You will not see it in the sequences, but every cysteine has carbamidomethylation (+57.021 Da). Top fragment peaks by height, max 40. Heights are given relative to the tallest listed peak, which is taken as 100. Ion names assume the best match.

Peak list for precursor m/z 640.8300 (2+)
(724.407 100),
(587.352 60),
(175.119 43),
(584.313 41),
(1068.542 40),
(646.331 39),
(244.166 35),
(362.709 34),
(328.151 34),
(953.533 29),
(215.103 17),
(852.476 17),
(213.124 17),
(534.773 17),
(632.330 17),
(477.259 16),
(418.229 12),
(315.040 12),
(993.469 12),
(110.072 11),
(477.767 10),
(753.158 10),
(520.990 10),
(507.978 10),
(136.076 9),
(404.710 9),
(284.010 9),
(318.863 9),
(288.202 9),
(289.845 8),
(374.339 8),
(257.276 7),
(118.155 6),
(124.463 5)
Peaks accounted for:
175.12: y1 +R
288.20: y2 +L
587.35: y5 +GEI
724.41: y6 +H
362.71: y6 2+
852.48: y7 +Q
953.53: y8 +T
477.26: y8 2+
1068.54: y9 +D
534.77: y9 2+
584.31: y10 2+ +V
213.12: b2 +[Acetyl]-AV
328.15: b3 +D
993.47: b9
418.23: y7-NH3 2+
632.33: parent-NH3 2+
215.10: internal VD
110.07: imm(H)
Top hit: [Acetyl]-AVDTQHGEILR
Conf.: high
Molecular formula: C54H89N17O19
Backbone bonds with an ion: 8 of 10
Protein match: Scavenger receptor class A member 3 (SCARA3, Q6AZY7)
Position in protein: 440-450
Taxon: Homo sapiens
Order taken from the database: G7-I9

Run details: The sample was prepared from Homo sapiens. The protease here was trypsin. Spectra were acquired by HCD fragmentation.